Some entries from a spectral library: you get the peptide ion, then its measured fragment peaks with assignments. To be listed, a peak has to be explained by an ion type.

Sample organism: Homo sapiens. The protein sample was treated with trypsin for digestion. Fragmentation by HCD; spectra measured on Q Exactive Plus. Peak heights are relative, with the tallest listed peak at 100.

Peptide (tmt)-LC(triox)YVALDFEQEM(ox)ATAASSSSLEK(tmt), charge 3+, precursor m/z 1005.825
120.080 : 19 = F immonium
219.079 : 6 = int(M(ox)A)
230.169 : 26 = tag ion
240.097 : 9 = int(EQ-H2O)
258.107 : 15 = int(EQ)
259.073 : 9 = int(EM(ox)-H2O)
277.084 : 6 = int(EM(ox))
277.117 : 7 = int(FE)
300.154 : 5 = int(ALD)
343.252 : 16 = b1+
376.273 : 47 = y1+
392.143 : 5 = int(DFE)
405.142 : 9 = int(QEM(ox))
494.246 : 96 = b2+
505.316 : 40 = y2+
618.399 : 19 = y3+
629.313 : 31 = a3+
657.308 : 100 = b3+
705.431 : 28 = y4+
756.376 : 44 = b4+
792.463 : 32 = y5+
827.413 : 28 = b5+
879.494 : 33 = y6+
940.496 : 7 = b6+
948.515 : 6 = y7-H2O+
966.526 : 60 = y7+
1019.551 : 6 = y8-H2O+
1037.562 : 49 = y8+
1108.599 : 30 = y9+
1209.646 : 21 = y10+
1280.683 : 9 = y11+
1363.717 : 5 = y12-CH4SO+
Reliability: 90%

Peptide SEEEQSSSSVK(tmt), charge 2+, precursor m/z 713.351
189.087 : 39 = a2+
198.087 : 6 = int(QS-H2O)
199.071 : 13 = b2-H2O+
216.097 : 6 = int(QS)
217.081 : 66 = b2+
230.170 : 25 = tag ion
231.097 : 7 = int(EE-CO)
240.097 : 15 = int(EQ-H2O)
241.081 : 37 = int(EE-H2O)
258.108 : 11 = int(EQ)
259.092 : 26 = int(EE)
328.113 : 10 = b3-H2O+
346.123 : 26 = b3+
369.139 : 14 = int(EEQ-H2O)
376.275 : 83 = y1+
387.150 : 6 = int(EEQ)
475.166 : 11 = b4+
475.343 : 40 = y2+
562.375 : 50 = y3+
649.406 : 63 = y4+
718.428 : 6 = y5-H2O+
736.438 : 73 = y5+
805.460 : 9 = y6-H2O+
823.470 : 100 = y6+
933.518 : 6 = y7-H2O+
934.501 : 16 = y7-NH3+
951.528 : 27 = y7+
1080.570 : 10 = y8+
Reliability: 99%